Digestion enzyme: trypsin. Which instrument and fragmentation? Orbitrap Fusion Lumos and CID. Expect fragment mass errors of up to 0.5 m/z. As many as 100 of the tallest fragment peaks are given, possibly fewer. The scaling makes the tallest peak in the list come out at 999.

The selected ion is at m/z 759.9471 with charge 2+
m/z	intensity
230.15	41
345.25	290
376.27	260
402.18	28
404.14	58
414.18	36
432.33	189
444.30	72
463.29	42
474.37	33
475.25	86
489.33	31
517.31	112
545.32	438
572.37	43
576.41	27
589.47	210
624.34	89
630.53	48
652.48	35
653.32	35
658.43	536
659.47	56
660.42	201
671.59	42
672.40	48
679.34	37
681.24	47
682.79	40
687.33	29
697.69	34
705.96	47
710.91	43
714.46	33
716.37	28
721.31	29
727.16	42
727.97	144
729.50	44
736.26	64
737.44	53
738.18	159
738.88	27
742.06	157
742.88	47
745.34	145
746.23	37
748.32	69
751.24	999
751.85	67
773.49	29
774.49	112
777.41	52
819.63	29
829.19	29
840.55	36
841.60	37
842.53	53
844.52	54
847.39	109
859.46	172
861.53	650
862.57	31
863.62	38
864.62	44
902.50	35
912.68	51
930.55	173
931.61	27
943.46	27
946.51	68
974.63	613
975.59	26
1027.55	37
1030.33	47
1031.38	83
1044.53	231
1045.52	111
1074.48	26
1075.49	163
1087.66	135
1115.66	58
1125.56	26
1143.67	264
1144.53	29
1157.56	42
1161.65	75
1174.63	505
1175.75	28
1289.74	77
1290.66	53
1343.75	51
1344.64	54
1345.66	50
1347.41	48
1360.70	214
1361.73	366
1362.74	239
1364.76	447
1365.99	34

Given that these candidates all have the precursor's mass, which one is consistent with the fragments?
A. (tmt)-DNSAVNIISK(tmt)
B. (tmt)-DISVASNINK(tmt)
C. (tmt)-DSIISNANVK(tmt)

Option C, (tmt)-DSIISNANVK(tmt). The b and y ions that match come to 10 for A, 6 for B and 18 for C.

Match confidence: 99%
Fragment assignments: 345.25 [b1]; 376.27 [y1]; 414.18 [b2-H2O]; 432.33 [b2]; 475.25 [y2]; 517.31 [a3]; 545.32 [b3]; 572.37 [y3-NH3]; 589.47 [y3]; 658.43 [b4]; 659.47 [b4 isotope]; 660.42 [y4]; 745.34 [b5]; 746.23 [b5 isotope]; 751.24 [p-H2O++]; 774.49 [y5]; 842.53 [b6-NH3]; 844.52 [y6-NH3]; 859.46 [b6]; 861.53 [y6]; 862.57 [y6 isotope]; 902.50 [a7]; 930.55 [b7]; 931.61 [b7 isotope]; 974.63 [y7]; 975.59 [y7 isotope]; 1027.55 [b8-NH3]; 1044.53 [b8]; 1045.52 [b8 isotope]; 1087.66 [y8]; 1115.66 [a9]; 1125.56 [b9-H2O]; 1143.67 [b9]; 1144.53 [b9 isotope]; 1174.63 [y9]; 1175.75 [y9 isotope]